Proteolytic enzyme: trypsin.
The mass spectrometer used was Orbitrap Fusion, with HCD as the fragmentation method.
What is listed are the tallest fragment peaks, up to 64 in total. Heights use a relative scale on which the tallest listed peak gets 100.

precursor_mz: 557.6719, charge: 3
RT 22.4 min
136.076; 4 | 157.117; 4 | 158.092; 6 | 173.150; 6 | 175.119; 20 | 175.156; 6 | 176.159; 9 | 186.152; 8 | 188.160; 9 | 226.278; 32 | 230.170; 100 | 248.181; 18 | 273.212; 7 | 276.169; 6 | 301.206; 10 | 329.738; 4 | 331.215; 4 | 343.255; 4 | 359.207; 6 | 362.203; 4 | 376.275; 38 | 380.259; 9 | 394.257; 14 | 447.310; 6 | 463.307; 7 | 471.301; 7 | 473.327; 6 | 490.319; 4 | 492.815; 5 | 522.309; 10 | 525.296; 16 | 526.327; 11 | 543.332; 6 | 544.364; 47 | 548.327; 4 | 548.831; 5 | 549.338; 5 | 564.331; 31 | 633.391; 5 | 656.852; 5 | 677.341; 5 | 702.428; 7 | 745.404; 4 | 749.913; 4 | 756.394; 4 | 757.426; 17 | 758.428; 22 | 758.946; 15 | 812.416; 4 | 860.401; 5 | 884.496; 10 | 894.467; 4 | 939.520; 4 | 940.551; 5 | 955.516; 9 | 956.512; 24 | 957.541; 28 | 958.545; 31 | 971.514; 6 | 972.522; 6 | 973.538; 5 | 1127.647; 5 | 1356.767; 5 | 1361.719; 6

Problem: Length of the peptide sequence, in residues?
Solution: 10 residues.

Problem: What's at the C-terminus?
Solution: K (lysine).

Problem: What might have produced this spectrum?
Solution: {"(tmt)-AK(tmt)EPGADPAK(tmt)": "99%"}

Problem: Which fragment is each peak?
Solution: 230.170 = cleaved tag, 273.212 = a1, 301.206 = b1, 329.738 = b2²⁺, 376.275 = y1, 394.257 = b3²⁺, 447.310 = y2, 471.301 = b5²⁺, 544.364 = y3, 564.331 = b7²⁺, 884.496 = y7, 1127.647 = b7

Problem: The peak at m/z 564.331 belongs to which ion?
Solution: At m/z 564.331 the ion is b7²⁺, which denotes the first 7 residues (AKEPGAD), charge 2+.

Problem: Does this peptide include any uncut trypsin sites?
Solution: 1, C-terminal to K2.